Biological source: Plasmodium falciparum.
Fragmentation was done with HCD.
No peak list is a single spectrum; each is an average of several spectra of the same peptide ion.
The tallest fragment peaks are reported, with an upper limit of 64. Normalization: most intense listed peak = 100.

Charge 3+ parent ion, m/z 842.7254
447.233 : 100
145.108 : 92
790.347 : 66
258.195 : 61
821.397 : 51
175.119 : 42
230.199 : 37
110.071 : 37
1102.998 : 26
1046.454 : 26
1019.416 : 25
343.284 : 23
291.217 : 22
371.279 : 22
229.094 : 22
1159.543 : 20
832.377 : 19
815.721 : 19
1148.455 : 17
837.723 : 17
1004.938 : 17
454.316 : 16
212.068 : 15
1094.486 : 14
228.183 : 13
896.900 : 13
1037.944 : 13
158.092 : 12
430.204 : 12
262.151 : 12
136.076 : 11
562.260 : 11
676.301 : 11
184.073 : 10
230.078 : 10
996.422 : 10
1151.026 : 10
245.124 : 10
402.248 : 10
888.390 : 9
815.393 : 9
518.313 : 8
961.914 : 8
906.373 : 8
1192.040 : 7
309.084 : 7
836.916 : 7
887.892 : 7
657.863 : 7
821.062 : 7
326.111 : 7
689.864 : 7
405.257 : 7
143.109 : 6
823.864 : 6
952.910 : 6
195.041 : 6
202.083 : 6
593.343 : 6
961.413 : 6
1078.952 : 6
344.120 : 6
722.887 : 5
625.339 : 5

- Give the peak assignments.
  175.119 = y1 +R, 262.151 = y2 +S, 447.233 = y4 +NA, 562.260 = y5 +D, 676.301 = y6 +N, 790.347 = y7 +N, 1019.416 = y9 +ND, 1148.455 = y10 +E, 832.377 = y13++ +K(itraq4)NE, 896.900 = y14++ +E, 961.413 = y15++ +E, 1004.938 = y16++ +S, 258.195 = b1 +(itraq4)-I, 371.279 = b2 +I, 518.313 = b3 +M(ox), 625.339 = b8++, 689.864 = b9++ +E, 158.092 = y1-NH3, 245.124 = y2-NH3, 430.204 = y4-NH3, 823.864 = y13-NH3++, 887.892 = y14-H2O++, 888.390 = y14-NH3++, 952.910 = y15-NH3++, 996.422 = y16-NH3++, 454.316 = b3-CH4SO, 230.199 = a1, 343.284 = a2, 821.397 = prec-CH4SO+++, 202.083 = int. ND-CO, 229.094 = int. NN, 230.078 = int. ND, 344.120 = int. NDN, 402.248 = int. EK(itraq4), 145.108 = whole tag, 961.914 = y15++ isotope

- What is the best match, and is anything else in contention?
  (itraq4)-IIM(ox)SEEK(itraq4)NEENDNNDNASR [high, 99%]